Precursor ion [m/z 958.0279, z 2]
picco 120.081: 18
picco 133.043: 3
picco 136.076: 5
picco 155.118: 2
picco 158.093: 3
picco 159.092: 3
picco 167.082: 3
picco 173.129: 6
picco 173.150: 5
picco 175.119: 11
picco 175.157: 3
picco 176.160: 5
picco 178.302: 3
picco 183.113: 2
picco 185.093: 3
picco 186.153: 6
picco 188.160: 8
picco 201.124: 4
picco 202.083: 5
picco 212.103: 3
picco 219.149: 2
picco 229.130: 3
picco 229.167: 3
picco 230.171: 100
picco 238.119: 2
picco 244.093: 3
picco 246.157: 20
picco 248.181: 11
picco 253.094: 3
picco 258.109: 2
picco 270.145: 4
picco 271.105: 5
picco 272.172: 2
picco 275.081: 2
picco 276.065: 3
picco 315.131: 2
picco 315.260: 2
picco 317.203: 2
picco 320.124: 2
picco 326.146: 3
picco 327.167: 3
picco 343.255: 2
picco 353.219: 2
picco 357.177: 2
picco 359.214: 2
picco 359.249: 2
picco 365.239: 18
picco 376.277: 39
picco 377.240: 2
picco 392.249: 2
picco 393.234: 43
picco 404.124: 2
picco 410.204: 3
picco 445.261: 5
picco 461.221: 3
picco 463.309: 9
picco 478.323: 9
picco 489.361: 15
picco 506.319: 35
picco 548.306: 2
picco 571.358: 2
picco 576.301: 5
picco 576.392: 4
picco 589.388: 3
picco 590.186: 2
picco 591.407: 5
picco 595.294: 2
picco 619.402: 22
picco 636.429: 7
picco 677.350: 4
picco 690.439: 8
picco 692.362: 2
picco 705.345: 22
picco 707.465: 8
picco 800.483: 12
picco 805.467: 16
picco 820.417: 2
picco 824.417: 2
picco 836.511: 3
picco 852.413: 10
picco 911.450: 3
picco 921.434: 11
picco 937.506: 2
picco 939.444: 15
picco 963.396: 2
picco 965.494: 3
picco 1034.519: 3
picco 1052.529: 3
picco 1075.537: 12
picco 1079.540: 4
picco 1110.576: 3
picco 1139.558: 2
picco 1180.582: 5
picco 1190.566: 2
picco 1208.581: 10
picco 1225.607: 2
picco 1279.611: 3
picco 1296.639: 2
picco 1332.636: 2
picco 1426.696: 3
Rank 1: [TMT6plex]-YLLADC[Carbamidomethyl]NEAFIK[TMT6plex], 0.99
PTMs: a TMT 6/10/11-plex tag on the N-terminus, carbamidomethylation on C6 and a TMT 6/10/11-plex tag on K12; Intensity explained: 56%; Organism: Mus musculus; Order not fixed by the main ion series: none
Annotation:
immonium F 120.081
immonium C(cam) 133.043
immonium Y 136.076
intact tag 230.171
internal NEA 315.131
y1-NH3 359.249
a1 365.239
y1 376.277
b1 393.234
internal C[Carbamidomethyl]NE 404.124
a2 478.323
y2 489.361
b2 506.319
a3 591.407
b3 619.402
y3 636.429
b4 690.439
y4 707.465
b5 805.467
y5 836.511
a6 937.506
b6 965.494
b7 1079.540
y7 1110.576
a8 1180.582
b8-H2O 1190.566
b8 1208.581
y8 1225.607
b9 1279.611
y9 1296.639
b10 1426.696

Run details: The biological source of the sample is Mus musculus. Sample details: material: spinal cord, Triton X-100 insoluble fraction; extract: 0.5% Triton X-100 insoluble fraction. The protease here was trypsin. The measurements were made on Orbitrap Fusion Lumos.